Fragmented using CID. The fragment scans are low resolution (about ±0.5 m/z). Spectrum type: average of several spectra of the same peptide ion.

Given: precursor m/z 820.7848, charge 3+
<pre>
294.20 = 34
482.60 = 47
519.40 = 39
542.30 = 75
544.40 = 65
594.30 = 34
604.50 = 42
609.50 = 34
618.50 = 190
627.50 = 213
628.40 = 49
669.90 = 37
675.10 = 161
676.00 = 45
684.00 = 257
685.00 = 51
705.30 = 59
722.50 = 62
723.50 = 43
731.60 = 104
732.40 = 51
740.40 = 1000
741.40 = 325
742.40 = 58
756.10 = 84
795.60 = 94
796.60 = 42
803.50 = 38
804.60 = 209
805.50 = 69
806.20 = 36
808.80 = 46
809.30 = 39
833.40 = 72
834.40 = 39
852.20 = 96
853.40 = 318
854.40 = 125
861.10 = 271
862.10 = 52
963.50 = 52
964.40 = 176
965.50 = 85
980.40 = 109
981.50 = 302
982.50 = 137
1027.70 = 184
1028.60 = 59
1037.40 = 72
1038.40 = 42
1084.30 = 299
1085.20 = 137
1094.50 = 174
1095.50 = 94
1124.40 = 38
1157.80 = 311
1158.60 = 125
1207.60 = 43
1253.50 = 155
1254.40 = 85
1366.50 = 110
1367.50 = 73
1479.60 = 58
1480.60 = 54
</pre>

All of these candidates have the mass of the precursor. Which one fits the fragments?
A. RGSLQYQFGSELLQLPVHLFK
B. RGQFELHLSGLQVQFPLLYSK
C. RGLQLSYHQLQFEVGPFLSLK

A; RGSLQYQFGSELLQLPVHLFK. Matched b and y ions stand at 25 for A, 11 for B and 3 for C.

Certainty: almost certain, 99%
Ion assignments: 294.20 (y2) | 740.40 (y6) | 853.40 (y7) | 981.50 (y8) | 1094.50 (y9) | 1207.60 (y10) | 604.50 (y10++) | 542.30 (b5) | 705.30 (b6) | 833.40 (b7) | 980.40 (b8) | 1037.40 (b9) | 519.40 (b9++) | 1124.40 (b10) | 1253.50 (b11) | 627.50 (b11++) | 1366.50 (b12) | 684.00 (b12++) | 1479.60 (b13) | 804.60 (b14++) | 861.10 (b15++) | 1027.70 (b18++) | 1084.30 (b19++) | 1157.80 (b20++) | 964.40 (y8-NH3) | 618.50 (b11-H2O++) | 795.60 (b14-H2O++) | 675.10 (b12-H2O++ or b12-NH3++) | 852.20 (b15-H2O++ or b15-NH3++) | 741.40 (y6 isotope) | 834.40 (b7 isotope) | 854.40 (y7 isotope) | 965.50 (y8-NH3 isotope) | 982.50 (y8 isotope) | 1038.40 (b9 isotope) | 1095.50 (y9 isotope) | 1254.40 (b11 isotope) | 1367.50 (b12 isotope) | 1480.60 (b13 isotope)